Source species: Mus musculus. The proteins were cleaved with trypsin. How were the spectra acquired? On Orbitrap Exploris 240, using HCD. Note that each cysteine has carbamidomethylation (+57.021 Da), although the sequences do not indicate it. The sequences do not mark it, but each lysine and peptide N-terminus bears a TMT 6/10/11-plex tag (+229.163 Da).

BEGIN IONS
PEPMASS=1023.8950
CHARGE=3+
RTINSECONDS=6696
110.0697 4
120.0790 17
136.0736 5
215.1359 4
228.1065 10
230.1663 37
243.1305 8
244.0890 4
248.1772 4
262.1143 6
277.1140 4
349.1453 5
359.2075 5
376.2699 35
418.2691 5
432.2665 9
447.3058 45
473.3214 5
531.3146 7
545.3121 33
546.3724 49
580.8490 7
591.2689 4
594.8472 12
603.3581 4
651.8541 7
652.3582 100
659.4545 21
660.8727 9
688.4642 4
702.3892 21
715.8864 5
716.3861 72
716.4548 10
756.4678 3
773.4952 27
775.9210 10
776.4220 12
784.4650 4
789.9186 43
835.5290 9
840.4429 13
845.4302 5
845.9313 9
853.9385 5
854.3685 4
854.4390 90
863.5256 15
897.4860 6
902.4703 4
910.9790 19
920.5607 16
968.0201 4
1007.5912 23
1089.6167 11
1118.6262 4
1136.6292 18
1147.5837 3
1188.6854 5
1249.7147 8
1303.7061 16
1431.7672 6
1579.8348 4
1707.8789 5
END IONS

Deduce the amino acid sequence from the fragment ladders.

Precursor neutral mass is 3068.663 Da (m/z 1023.8950, charge state 3+).

y series | from C-terminus | start H2O + H+ (19.018):
y1 376.2699: +357.2521 = K(+229.16)
y2 447.3058: +71.0359 = A
y3 546.3724: +99.0666 = V
y4 659.4545: +113.0821 = L/I
y5 773.4952: +114.0407 = N
y6 920.5607: +147.0655 = F
y7 1007.5912: +87.0305 = S
y8 1136.6292: +129.0380 = E
y9 1249.7147: +113.0855 = L/I
Remainder from the last y ion to MH+: 1819.96 = an unassigned stretch

b ions: N-terminus first, starting mass one proton (1.007):
b1 359.2075: +358.2002 = E with the terminal +229.16
b2 716.4548: +357.2473 = K(+229.16)
b3 863.5256: +147.0708 = F
b5 1089.6167: +226.0911 = a mass that would fit E + P
b6 1188.6854: +99.0687 = V
b7 1303.7061: +115.0207 = D
b8 1431.7672: +128.0611 = Q
b10 1707.8789: +276.1117 = a mass that would fit E + F

From b 1707.8789, y 1249.7147 and the neutral mass: 113.08 = L/I

Result: EKF[226.0911 Da]VDQ[276.1117 Da]LLESFNLVAK, incomplete where a mass is shown. I and L are not distinguished.

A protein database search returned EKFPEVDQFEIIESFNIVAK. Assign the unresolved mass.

226.0911 = PE (calculated 226.095)
276.1117 = FE (calculated 276.111)
The peptide's calculated mass is 3068.704 Da.

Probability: 99%
Assigned peaks:
| m/z | ion |
|---|---|
| 376.2699 | y1 |
| 447.3058 | y2 |
| 546.3724 | y3 |
| 659.4545 | y4 |
| 773.4952 | y5 |
| 920.5607 | y6 |
| 1007.5912 | y7 |
| 1136.6292 | y8 |
| 1249.7147 | y9 |
| 359.2075 | b1 |
| 716.4548 | b2 |
| 863.5256 | b3 |
| 432.2665 | b3^2 |
| 1089.6167 | b5 |
| 545.3121 | b5^2 |
| 1188.6854 | b6 |
| 594.8472 | b6^2 |
| 1303.7061 | b7 |
| 652.3582 | b7^2 |
| 1431.7672 | b8 |
| 716.3861 | b8^2 |
| 789.9186 | b9^2 |
| 1707.8789 | b10 |
| 854.4390 | b10^2 |
| 910.9790 | b11^2 |
| 756.4678 | y5-NH3 |
| 1118.6262 | y8-H2O |
| 845.4302 | b10-H2O^2 |
| 845.9313 | b10-NH3^2 |
| 902.4703 | b11-NH3^2 |
| 688.4642 | a2 |
| 835.5290 | a3 |
| 215.1359 | int(EI-CO) |
| 243.1305 | int(EI) |
| 244.0890 | int(DQ) |
| 262.1143 | int(FN) |
| 277.1140 | int(FE) |
| 349.1453 | int(SFN) |
| 120.0790 | F immonium |
| 230.1663 | tag ion |